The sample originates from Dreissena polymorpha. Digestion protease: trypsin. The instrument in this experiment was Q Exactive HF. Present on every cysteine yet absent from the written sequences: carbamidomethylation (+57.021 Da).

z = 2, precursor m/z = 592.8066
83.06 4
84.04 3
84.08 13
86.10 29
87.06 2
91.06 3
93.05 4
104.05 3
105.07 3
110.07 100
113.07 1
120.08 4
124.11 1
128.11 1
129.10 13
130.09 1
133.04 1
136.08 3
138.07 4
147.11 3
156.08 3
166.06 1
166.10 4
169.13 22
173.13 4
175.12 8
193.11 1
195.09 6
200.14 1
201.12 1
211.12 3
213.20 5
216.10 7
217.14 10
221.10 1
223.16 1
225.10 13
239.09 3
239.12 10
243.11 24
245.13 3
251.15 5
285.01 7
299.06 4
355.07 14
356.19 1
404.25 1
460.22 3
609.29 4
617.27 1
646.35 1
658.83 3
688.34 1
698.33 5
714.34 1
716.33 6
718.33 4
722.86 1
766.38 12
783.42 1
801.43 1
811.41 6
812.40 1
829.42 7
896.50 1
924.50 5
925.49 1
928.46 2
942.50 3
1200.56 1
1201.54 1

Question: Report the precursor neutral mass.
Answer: 1183.599 Da, calculated as (m/z − 1.00728) × 2.

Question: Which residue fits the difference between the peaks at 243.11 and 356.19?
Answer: They sit 113.08 apart, and that matches leucine or isoleucine (L/I) (residue mass 113.08).

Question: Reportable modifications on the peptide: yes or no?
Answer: None to report.

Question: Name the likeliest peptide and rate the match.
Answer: HTSFSGVLIHS, 0.99

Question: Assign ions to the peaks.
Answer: immonium H = 110.07, immonium L/I = 86.10, y2 = 243.11, y2-H2O = 225.10, b2 = 239.12, b8 = 829.42, b7 = 716.33, b8-H2O = 811.41, b7-H2O = 698.33, internal IH = 251.15, b9-H2O = 924.50, immonium F = 120.08, a2 = 211.12, b9 = 942.50, internal IH-CO = 223.16, a8 = 801.43, y3 = 356.19, a7 = 688.34, b6 = 617.27, b2-H2O = 221.10

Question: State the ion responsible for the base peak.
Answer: That peak, m/z 110.07, is immonium H: the immonium ion of histidine.

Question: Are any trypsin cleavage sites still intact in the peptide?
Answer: Zero missed sites.

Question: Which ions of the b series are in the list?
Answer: b2, b6, b7, b8 and b9.